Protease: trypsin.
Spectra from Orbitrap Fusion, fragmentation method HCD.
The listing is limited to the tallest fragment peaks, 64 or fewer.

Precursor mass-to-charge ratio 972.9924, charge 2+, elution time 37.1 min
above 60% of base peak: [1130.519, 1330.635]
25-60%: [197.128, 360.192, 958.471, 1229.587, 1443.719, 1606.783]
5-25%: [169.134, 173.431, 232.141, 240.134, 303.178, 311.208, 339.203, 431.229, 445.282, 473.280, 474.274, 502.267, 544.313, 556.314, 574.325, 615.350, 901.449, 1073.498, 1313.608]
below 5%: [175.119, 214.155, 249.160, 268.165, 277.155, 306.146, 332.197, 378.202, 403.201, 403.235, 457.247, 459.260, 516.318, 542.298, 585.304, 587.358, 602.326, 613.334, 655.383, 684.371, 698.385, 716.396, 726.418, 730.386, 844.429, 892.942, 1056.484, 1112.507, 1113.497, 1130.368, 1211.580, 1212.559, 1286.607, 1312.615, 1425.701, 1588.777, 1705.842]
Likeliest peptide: AAPVYITVGDGGNQEGLAGR
Chance of being right: 99%
Mods: none; Monoisotopic mass: 1943.9701 Da; Mass error: +0.1 ppm; Intensity explained: 90%; Cleavages seen: 16 of 19; Order not fixed by the main ion series: A1-P3, G16-L17
Peaks accounted for: 1130.519 = y_12; 1330.635 = y_14; 958.471 = y_10; 360.192 = int PVY; 1229.587 = y_13; 1443.719 = y_15; 1606.783 = y_16; 197.128 = int PV; 473.280 = y_5; 169.134 = int PV-CO; 502.267 = b_5; 1073.498 = y_11; 339.203 = b_4; 240.134 = b_3; 474.274 = a_5; 431.229 = int APVY; 303.178 = y_3; 901.449 = y_9; 232.141 = y_2; 615.350 = b_6; 574.325 = int PVYIT; 311.208 = a_4; 1313.608 = y_14-NH3; 602.326 = y_6; 1113.497 = y_12-NH3; 249.160 = int YI-CO; 1112.507 = y_12-H2O; 844.429 = y_8; 277.155 = int YI; 175.119 = y_1; 268.165 = int APV; 587.358 = a_6; 585.304 = y_6-NH3; 1312.615 = y_14-H2O; 1425.701 = y_15-H2O; 716.396 = b_7; 730.386 = y_7; 378.202 = int YIT; 1212.559 = y_13-NH3; 1588.777 = y_16-H2O; 1705.842 = y_17; 698.385 = b_7-H2O; 1211.580 = y_13-H2O; 892.942 = y_18-H2O(2+)